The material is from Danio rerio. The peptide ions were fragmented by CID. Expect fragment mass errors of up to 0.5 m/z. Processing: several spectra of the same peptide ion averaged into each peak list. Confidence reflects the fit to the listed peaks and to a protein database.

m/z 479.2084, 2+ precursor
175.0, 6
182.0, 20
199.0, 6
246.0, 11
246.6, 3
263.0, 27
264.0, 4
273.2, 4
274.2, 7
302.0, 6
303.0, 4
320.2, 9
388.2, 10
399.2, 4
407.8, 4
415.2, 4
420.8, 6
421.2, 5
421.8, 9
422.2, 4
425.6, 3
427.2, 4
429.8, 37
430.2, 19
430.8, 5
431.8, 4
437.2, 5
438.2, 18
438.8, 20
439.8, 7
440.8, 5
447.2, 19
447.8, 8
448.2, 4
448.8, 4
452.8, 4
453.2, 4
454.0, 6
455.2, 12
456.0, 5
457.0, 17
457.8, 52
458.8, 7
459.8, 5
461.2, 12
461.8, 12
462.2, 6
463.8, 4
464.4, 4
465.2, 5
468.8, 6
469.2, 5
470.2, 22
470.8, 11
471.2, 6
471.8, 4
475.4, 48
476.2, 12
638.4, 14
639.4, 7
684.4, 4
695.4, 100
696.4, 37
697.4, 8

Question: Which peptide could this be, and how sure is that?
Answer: DM[Oxidation]GYSNVR, probability 99%

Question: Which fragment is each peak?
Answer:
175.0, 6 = ?
182.0, 20 = ?
199.0, 6 = ?
246.0, 11 = ?
246.6, 3 = ?
263.0, 27 = b_2
264.0, 4 = ?
273.2, 4 = ?
274.2, 7 = y_2
302.0, 6 = ?
303.0, 4 = ?
320.2, 9 = b_3
388.2, 10 = y_3
399.2, 4 = ?
407.8, 4 = ?
415.2, 4 = ?
420.8, 6 = ?
421.2, 5 = ?
421.8, 9 = y_7(2+)
422.2, 4 = ?
425.6, 3 = ?
427.2, 4 = ?
429.8, 37 = ?
430.2, 19 = ?
430.8, 5 = ?
431.8, 4 = ?
437.2, 5 = ?
438.2, 18 = ?
438.8, 20 = ?
439.8, 7 = ?
440.8, 5 = ?
447.2, 19 = ?
447.8, 8 = ?
448.2, 4 = ?
448.8, 4 = ?
452.8, 4 = ?
453.2, 4 = ?
454.0, 6 = ?
455.2, 12 = ?
456.0, 5 = ?
457.0, 17 = ?
457.8, 52 = ?
458.8, 7 = ?
459.8, 5 = ?
461.2, 12 = ?
461.8, 12 = ?
462.2, 6 = ?
463.8, 4 = ?
464.4, 4 = ?
465.2, 5 = b_4-H2O
468.8, 6 = ?
469.2, 5 = ?
470.2, 22 = precursor-H2O(2+)
470.8, 11 = ?
471.2, 6 = ?
471.8, 4 = ?
475.4, 48 = y_4
476.2, 12 = y_4 isotope
638.4, 14 = y_5
639.4, 7 = y_5 isotope
684.4, 4 = b_6
695.4, 100 = y_6
696.4, 37 = y_6 isotope
697.4, 8 = ?

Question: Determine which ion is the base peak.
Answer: It is y_6 at m/z 695.4: the last 6 residues (GYSNVR), charge 1+.

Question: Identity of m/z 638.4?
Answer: The identity of the m/z 638.4 peak is y_5: the last 5 residues (YSNVR), charge 1+.

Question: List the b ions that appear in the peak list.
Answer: b2, b3 and b6.